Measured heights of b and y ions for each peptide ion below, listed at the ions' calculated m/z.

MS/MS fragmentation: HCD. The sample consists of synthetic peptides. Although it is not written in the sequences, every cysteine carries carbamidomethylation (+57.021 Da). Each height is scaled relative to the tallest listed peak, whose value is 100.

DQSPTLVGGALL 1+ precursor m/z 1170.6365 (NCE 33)
1. (244.093, 77) [b2]
2. (245.186, 22) [y2]
3. (316.223, 2) [y3]
4. (331.125, 100) [b3]
5. (428.178, 8) [b4]
6. (430.266, 8) [y5]
7. (529.225, 50) [b5]
8. (529.334, 31) [y6]
9. (642.309, 97) [b6]
10. (642.419, 9) [y7]
11. (741.378, 83) [b7]
12. (798.399, 16) [b8]
13. (840.519, 42) [y9]
14. (855.421, 12) [b9]
15. (926.458, 30) [b10]
16. (927.551, 5) [y10]
17. (1039.542, 6) [b11]

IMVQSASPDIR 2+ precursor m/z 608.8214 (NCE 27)
1. (175.119, 6) [y1]
2. (245.132, 76) [b2]
3. (288.203, 17) [y2]
4. (344.200, 17) [b3]
5. (437.225, 8) [y8++]
6. (472.259, 3) [b4]
7. (486.759, 14) [y9++]
8. (500.283, 25) [y4]
9. (552.279, 2) [y10++]
10. (559.291, 2) [b5]
11. (587.315, 34) [y5]
12. (658.352, 32) [y6]
13. (745.384, 100) [y7]
14. (814.413, 5) [b8]
15. (873.442, 60) [y8]
16. (972.511, 52) [y9]
17. (1103.551, 6) [y10]

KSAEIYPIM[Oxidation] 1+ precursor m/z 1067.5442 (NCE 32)
1. (166.053, 16) [y1]
2. (216.134, 3) [b2]
3. (279.137, 11) [y2]
4. (287.171, 3) [b3]
5. (376.190, 85) [y3]
6. (416.214, 19) [b4]
7. (529.298, 41) [b5]
8. (539.253, 53) [y4]
9. (692.361, 100) [b6]
10. (789.414, 11) [b7]
11. (902.498, 16) [b8]

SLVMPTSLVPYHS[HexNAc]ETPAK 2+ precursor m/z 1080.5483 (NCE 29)
1. (147.113, 1) [y1]
2. (201.123, 40) [b2]
3. (300.192, 100) [b3]
4. (315.203, 13) [y3]
5. (416.250, 6) [y4]
6. (431.232, 11) [b4]
7. (629.333, 10) [b6]
8. (716.365, 1) [b7]
9. (865.436, 16) [y14++]
10. (928.517, 8) [b9]
11. (930.956, 10) [y15++]
12. (980.490, 2) [y16++]
13. (1232.579, 41) [y9]
14. (1331.648, 6) [y10]
15. (1729.864, 11) [y14]

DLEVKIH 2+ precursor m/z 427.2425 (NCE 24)
1. (156.077, 39) [y1]
2. (229.118, 64) [b2]
3. (269.161, 20) [y2]
4. (313.187, 20) [y5++]
5. (358.161, 28) [b3]
6. (369.729, 38) [y6++]
7. (397.256, 29) [y3]
8. (457.229, 6) [b4]
9. (496.324, 62) [y4]
10. (585.324, 2) [b5]
11. (625.367, 100) [y5]
12. (698.408, 7) [b6]